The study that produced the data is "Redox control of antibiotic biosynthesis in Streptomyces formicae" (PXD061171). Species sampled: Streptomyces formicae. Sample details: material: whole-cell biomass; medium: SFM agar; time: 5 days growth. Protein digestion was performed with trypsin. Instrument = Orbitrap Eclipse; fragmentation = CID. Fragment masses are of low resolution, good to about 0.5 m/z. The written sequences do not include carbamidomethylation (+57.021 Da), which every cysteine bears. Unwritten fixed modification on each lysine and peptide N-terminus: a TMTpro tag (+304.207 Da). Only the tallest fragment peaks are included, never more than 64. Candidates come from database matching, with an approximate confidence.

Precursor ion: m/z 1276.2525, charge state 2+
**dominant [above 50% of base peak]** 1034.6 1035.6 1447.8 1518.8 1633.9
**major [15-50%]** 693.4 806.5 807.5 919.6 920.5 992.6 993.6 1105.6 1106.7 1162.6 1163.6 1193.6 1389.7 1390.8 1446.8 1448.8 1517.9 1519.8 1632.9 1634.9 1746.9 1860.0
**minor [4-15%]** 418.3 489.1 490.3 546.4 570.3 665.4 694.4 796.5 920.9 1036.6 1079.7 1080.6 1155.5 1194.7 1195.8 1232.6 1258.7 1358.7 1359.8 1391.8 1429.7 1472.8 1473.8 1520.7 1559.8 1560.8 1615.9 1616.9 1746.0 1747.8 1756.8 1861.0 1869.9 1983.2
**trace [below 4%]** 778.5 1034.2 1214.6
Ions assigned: y5 = 570.3; y7 = 796.5; y9 = 992.6; y10 = 1079.7; y11 = 1193.6; y13 = 1389.7; y14 = 1446.8; y15 = 1517.9; y16 = 1632.9; y17 = 1746.0; b1 = 418.3; b3 = 546.4; b4 = 693.4; b5 = 806.5; b6 = 919.6; b7 = 1034.6; b8 = 1105.6; b9 = 1162.6; b11 = 1358.7; b12 = 1472.8; b13 = 1559.8; y14-NH3 = 1429.7; y16-NH3 = 1615.9; a4 = 665.4; b4 M+1 = 694.4; b5 M+1 = 807.5; b6 M+1 = 920.5; b7 M+1 = 1035.6; b8 M+1 = 1106.7; b9 M+1 = 1163.6; y11 M+1 = 1194.7; b11 M+1 = 1359.8
ID: LAGFLIDAGPVNSPVLLQIGPR
ID confidence: high
Modifications: only the fixed ones | Monoisotopic mass: 2550.4858 Da | Error: +1.8 ppm | Explained intensity: 54% | Bonds covered: 13 of 21 | From protein: Putative secreted protein (KY5_0172, A0A291Q0G6) | Residues: 360-381 | Species: Streptomyces formicae | Neutral mass: 2550.490 Da